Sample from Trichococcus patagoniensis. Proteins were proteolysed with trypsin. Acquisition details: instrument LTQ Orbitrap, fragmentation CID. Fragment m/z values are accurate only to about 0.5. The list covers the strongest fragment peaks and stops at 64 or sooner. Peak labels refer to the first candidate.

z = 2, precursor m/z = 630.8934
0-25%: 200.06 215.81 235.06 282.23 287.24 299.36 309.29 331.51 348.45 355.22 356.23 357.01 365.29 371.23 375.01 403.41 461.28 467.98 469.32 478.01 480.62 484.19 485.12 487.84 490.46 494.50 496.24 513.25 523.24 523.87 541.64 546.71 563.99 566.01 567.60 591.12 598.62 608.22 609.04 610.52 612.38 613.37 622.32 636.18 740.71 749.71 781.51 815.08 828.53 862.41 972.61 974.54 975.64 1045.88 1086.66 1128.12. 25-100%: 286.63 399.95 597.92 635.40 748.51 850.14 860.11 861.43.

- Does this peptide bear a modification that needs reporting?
  No.

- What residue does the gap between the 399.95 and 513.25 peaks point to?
  A difference of 113.30 is observed; it matches leucine or isoleucine (L/I), residue mass 113.08.

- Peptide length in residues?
  Length: 11 residues.

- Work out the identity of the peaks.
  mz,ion
287.24,b3
375.01,y6++
399.95,b4
496.24,b5-NH3
513.25,b5
635.40,y5
748.51,y6
749.71,y6 13C
861.43,y7
862.41,y7 13C
974.54,y8
1045.88,y9
1086.66,b10

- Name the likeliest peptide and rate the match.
  TNAILLPHIIR (0.99)

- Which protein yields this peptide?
  Aldehyde-alcohol dehydrogenase (C8U37_1337, A0A2T5I843), residues 746 to 756.